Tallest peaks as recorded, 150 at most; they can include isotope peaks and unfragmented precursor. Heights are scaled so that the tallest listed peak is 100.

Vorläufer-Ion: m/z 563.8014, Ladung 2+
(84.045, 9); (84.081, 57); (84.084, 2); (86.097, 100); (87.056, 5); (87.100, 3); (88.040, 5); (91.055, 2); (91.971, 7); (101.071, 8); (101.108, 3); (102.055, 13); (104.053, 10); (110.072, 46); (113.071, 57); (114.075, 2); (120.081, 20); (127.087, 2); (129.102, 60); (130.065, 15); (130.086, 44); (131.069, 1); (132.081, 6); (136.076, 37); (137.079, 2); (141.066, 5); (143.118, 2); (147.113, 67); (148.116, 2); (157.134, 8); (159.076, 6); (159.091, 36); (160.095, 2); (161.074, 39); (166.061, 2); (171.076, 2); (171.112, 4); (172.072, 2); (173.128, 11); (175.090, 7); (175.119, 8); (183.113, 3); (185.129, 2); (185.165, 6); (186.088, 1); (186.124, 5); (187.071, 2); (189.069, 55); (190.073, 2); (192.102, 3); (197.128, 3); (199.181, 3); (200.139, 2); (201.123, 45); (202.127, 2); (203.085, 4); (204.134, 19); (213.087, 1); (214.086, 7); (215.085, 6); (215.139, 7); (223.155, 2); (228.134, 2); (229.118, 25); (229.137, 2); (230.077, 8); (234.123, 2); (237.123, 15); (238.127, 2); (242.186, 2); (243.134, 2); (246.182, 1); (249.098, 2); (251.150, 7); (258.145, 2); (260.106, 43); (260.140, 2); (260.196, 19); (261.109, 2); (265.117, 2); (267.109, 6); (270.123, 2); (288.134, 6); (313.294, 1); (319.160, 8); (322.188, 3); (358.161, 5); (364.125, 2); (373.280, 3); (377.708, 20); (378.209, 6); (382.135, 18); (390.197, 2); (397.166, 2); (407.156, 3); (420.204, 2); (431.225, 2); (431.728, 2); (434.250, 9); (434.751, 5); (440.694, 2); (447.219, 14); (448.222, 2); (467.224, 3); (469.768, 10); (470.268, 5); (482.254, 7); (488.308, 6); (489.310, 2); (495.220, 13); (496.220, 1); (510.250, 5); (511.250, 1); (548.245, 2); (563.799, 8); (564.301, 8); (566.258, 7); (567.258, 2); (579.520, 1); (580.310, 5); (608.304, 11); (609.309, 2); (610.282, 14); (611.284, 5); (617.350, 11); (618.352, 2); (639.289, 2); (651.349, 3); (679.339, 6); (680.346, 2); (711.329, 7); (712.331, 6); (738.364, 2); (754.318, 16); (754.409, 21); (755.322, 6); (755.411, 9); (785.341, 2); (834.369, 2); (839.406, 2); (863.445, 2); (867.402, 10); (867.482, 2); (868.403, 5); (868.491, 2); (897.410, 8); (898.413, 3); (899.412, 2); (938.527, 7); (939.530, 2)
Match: GMALHEDILK
Estimated confidence: 99%
Other possibilities: n/a
Mass error: +2.7 ppm | Explained intensity: 65% | Bonds covered: 8 of 9 | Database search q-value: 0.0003 | Precursor neutral mass: 1125.588 Da
Explained peaks: {"147.113": "y1", "260.196": "y2", "373.280": "y3", "488.308": "y4", "617.350": "y5", "754.409": "y6", "377.708": "y6²⁺", "434.250": "y7²⁺", "938.527": "y8", "469.768": "y8²⁺", "189.069": "b2", "260.106": "b3", "510.250": "b5", "639.289": "b6", "754.318": "b7", "867.402": "b8", "129.102": "y1-H2O", "130.086": "y1-NH3", "242.186": "y2-H2O", "161.074": "a2", "482.254": "a5", "839.406": "a8", "563.799": "p²⁺", "157.134": "internal AL-CO", "175.090": "internal MA-CO", "185.129": "internal AL", "201.123": "internal DI-CO", "203.085": "internal MA", "223.155": "internal LH-CO", "229.118": "internal DI", "249.098": "internal HE-H2O", "251.150": "internal LH", "267.109": "internal HE", "322.188": "internal ALH", "358.161": "internal EDI", "364.125": "internal HED-H2O", "382.135": "internal HED", "495.220": "internal LHED", "84.045": "imm(E-H2O)", "84.081": "imm(K-NH3)", "86.097": "imm(L/I)", "88.040": "imm(D)", "101.108": "imm(K)", "102.055": "imm(E)", "104.053": "imm(M)", "110.072": "imm(H)", "87.100": "imm(L/I) 13C", "148.116": "y1 13C", "190.073": "b2 13C", "202.127": "internal DI-CO 13C", "261.109": "b3 13C", "378.209": "y6²⁺ 13C", "434.751": "y7²⁺ 13C", "470.268": "y8²⁺ 13C", "489.310": "y4 13C", "496.220": "internal LHED 13C", "511.250": "b5 13C", "564.301": "p²⁺ 13C", "618.352": "y5 13C", "755.322": "b7 13C", "755.411": "y6 13C", "868.403": "b8 13C", "939.530": "y8 13C"}

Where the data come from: Digested with trypsin. These are HCD spectra acquired on Q Exactive.